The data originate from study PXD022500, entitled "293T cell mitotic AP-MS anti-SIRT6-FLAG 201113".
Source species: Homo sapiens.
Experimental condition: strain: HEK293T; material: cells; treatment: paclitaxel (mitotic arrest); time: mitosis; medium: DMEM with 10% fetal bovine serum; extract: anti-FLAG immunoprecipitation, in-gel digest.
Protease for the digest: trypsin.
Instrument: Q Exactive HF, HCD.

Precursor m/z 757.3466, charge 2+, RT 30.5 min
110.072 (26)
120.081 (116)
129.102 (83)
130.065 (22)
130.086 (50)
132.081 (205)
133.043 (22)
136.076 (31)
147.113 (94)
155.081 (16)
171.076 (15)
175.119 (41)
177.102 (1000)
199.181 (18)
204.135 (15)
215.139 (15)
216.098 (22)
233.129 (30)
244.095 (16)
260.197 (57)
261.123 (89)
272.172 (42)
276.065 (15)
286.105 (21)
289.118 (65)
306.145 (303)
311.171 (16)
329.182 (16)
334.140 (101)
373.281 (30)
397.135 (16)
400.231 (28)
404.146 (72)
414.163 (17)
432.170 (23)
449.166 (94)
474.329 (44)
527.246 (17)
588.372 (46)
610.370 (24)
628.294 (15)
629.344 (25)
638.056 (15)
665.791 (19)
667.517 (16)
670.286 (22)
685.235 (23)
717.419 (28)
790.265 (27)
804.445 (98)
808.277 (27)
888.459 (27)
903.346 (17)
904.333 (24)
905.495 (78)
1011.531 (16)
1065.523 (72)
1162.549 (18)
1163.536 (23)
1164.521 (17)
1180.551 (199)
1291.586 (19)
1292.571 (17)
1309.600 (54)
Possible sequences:
1) [+57.0215]-FEDC[+57.0215]TSENTLIK | 80%
2) anything else | 20%
Identified fragments: 120.081 imm. F | 129.102 y_1-18 | 130.086 y_1-17 | 133.043 imm. C(cam) | 147.113 y_1 | 177.102 a_1 | 215.139 TL internal | 216.098 NT internal | 244.095 EN internal | 260.197 y_2 | 276.065 DC[+57.0215] internal | 306.145 a_2 | 311.171 NTL-18 internal | 329.182 NTL internal | 334.140 b_2 | 373.281 y_3 | 432.170 TSEN internal | 449.166 b_3 | 474.329 y_4 | 588.372 y_5 | 717.419 y_6 | 804.445 y_7 | 888.459 y_8-17 | 905.495 y_8 | 1065.523 y_9 | 1162.549 y_10-18 | 1180.551 y_10 | 1291.586 y_11-18 | 1292.571 y_11-17 | 1309.600 y_11